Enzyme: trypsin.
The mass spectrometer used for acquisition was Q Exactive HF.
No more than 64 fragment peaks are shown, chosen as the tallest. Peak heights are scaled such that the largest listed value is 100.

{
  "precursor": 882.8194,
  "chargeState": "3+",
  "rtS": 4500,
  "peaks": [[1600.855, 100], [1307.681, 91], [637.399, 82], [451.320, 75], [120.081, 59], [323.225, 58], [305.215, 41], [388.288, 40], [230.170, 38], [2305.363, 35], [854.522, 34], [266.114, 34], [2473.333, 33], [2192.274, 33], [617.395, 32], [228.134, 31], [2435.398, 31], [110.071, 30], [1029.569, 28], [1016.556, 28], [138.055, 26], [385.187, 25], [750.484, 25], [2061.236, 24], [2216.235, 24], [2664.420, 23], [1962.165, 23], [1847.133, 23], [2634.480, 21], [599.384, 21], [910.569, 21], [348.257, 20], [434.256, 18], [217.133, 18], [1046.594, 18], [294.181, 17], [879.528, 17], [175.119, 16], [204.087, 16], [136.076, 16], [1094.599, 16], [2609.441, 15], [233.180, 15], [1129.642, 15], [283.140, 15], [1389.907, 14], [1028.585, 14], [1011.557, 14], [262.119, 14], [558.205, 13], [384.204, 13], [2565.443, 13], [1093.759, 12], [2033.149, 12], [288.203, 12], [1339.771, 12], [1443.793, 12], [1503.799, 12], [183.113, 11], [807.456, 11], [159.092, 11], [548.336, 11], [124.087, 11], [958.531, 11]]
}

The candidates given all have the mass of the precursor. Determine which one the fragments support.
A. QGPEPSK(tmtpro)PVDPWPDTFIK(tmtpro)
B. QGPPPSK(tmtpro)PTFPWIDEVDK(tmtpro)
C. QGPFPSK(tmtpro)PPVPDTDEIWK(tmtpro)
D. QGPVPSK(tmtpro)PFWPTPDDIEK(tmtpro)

C

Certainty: near certain, 99%
Peak assignments: 1600.855 -> y11+, 1307.681 -> y8+, 637.399 -> y2+, 451.320 -> y1+, 120.081 -> Imm-F, 305.215 -> cleaved tag, 266.114 -> b3-NH3+, 617.395 -> internal PSK(tmtpro), 1029.569 -> b7-NH3+, 750.484 -> y3+, 599.384 -> internal PSK(tmtpro)-H2O, 910.569 -> internal PSK(tmtpro)PPV, 1046.594 -> b7+, 294.181 -> internal PPV, 879.528 -> y4+, 283.140 -> b3+, 1028.585 -> b7-H2O+, 558.205 -> internal PDTDE, 2033.149 -> y12+, 1339.771 -> b10+, 1503.799 -> y10+, 159.092 -> Imm-W